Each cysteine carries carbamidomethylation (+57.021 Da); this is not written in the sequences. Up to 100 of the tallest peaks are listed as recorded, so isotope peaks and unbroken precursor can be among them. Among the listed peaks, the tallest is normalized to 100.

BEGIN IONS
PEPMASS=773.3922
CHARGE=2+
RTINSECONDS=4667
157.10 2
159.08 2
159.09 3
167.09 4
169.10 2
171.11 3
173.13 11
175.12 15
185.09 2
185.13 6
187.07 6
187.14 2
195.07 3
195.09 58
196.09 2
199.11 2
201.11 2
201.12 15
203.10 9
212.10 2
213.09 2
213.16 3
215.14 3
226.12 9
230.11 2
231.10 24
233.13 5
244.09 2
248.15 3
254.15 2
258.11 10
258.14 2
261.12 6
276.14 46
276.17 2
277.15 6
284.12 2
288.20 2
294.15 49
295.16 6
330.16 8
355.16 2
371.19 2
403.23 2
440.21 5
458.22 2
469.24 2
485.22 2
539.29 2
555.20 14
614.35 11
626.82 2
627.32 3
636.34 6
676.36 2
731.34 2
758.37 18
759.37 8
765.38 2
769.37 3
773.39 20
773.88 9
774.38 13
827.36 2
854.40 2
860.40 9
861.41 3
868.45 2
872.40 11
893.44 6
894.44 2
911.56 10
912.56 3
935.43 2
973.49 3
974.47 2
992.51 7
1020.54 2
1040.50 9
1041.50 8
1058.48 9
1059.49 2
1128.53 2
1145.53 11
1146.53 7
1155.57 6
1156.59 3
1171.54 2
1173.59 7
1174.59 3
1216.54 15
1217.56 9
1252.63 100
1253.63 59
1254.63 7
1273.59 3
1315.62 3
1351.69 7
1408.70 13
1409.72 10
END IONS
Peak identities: 175.12 [y1]; 636.34 [y5]; 765.38 [y6]; 893.44 [y7]; 992.51 [y8]; 1155.57 [y9]; 1252.63 [y10]; 626.82 [y10²⁺]; 1351.69 [y11]; 676.36 [y11²⁺]; 1408.70 [y12]; 195.09 [b2]; 294.15 [b3]; 276.14 [b3-H2O]; 167.09 [a2]; 773.39 [precursor²⁺]; 157.10 [int(GV)]; 230.11 [int(QE-CO)]; 233.13 [int(PY-CO)]; 244.09 [int(EN)]; 254.15 [int(GVP)]; 258.11 [int(QE)]; 261.12 [int(PY)]; 196.09 [b2 M+1]; 277.15 [b3-H2O M+1]; 295.16 [b3 M+1]; 627.32 [y10²⁺ M+1]; 773.88 [precursor²⁺ M+1]; 774.38 [precursor²⁺ M+2]; 894.44 [y7 M+1]; 1253.63 [y10 M+1]; 1254.63 [y10 M+2]
Possible sequences:
1) HGVPYVQENVFTR, probability 99%
Mods: none | Neutral mass: 1544.770 Da | Order taken from the database: N9-T12

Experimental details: Proteins were digested with trypsin. Spectra from Q Exactive, fragmentation method HCD.